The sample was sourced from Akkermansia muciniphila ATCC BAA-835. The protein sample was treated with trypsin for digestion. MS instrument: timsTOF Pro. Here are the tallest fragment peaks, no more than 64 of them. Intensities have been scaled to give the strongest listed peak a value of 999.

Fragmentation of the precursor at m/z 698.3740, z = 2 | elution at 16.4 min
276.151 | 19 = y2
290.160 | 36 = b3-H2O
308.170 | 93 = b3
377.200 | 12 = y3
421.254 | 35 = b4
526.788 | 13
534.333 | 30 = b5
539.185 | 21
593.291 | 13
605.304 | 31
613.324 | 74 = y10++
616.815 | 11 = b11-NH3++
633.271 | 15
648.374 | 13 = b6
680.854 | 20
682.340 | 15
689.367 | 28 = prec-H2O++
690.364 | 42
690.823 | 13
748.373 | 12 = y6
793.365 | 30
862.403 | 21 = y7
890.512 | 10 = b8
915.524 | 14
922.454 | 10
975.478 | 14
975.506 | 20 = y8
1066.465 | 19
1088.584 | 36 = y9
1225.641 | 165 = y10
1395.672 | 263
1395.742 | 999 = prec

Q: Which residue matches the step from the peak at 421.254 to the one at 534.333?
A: Gap 113.079: leucine or isoleucine (L/I), residue mass 113.084.

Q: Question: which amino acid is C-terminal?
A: The residue is lysine (K).

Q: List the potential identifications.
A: GIHIINLEETEK, probability 99%